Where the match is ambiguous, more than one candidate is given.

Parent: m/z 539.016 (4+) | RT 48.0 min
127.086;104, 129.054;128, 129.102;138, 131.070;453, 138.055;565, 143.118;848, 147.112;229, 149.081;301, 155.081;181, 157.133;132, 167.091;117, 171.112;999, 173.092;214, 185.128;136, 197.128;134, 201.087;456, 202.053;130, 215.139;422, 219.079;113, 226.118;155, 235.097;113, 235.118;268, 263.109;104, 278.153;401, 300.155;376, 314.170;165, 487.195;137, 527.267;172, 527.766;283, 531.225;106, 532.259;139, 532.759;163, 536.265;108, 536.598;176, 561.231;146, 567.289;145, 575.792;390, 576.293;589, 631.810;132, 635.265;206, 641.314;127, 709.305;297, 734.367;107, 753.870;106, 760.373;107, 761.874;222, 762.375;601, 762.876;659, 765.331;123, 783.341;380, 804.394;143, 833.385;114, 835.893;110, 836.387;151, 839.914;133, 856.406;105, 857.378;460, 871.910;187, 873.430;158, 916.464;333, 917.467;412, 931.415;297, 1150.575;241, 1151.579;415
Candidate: VAELAM[Oxidation]GSVEPHGVNRPDMK
How sure: strong, 90%
PTMs: oxidation on M6; Calculated mass: 2152.0405 Da; Explained intensity: 28%; Residues whose order the peaks leave open: V1-A2, L4-M6, G7-E10, G13-V14, N15-D18
Fragment annotation: {"129.102": "y1-H2O", "143.118": "a2", "147.112": "y1", "171.112": "b2", "278.153": "y2", "300.155": "b3", "314.170": "internal AEL", "527.267": "y9^2", "575.792": "y10^2", "760.373": "y6", "761.874": "y14^2", "916.464": "y8", "1150.575": "y10"}

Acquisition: Organism of origin: Marchantia polymorpha. Proteins were proteolysed with trypsin. Acquired on Orbitrap Exploris 480 with HCD.